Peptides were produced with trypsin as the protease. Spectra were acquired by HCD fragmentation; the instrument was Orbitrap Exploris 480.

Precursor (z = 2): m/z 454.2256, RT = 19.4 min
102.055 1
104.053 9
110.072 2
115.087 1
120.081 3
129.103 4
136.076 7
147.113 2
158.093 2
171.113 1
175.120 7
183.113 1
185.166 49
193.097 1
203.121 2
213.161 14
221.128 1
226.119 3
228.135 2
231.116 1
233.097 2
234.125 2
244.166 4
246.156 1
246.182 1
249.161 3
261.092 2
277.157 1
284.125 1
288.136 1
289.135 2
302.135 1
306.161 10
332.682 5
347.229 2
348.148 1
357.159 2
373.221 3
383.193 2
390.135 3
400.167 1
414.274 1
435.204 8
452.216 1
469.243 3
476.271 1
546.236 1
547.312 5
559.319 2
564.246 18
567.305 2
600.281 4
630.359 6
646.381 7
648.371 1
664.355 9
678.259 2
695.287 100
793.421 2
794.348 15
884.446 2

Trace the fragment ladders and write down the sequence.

With a charge of 2+, the precursor at m/z 454.2256 amounts to 906.437 Da as a neutral molecule.

y series, read from the C-terminus, beginning at water plus a proton (19.018):
y1 175.120: +156.102 = R
y2 306.161: +131.041 = M
y3 435.204: +129.043 = E
y4 564.246: +129.042 = E
y5 695.287: +131.041 = M
What remains between the final y ion and the whole peptide (MH+)? 212.16 = a gap that may be L/I + V (this step gives no order)

Partial sequence: (212.16 Da)MEEMR.

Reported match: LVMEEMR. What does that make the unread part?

212.16 Da is LV, whose residues add up to 212.152.
Peptide mass: 906.430 Da (calculated).

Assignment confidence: high
Peaks accounted for: 102.055 imm E, 104.053 imm M, 158.093 y1-NH3, 175.120 y1, 185.166 a2, 203.121 internal VM-CO, 213.161 b2, 231.116 internal VM, 233.097 internal ME-CO, 261.092 internal ME, 289.135 y2-NH3, 306.161 y2, 348.148 y5(2+), 390.135 internal MEE, 435.204 y3, 546.236 y4-H2O, 564.246 y4, 678.259 y5-NH3, 695.287 y5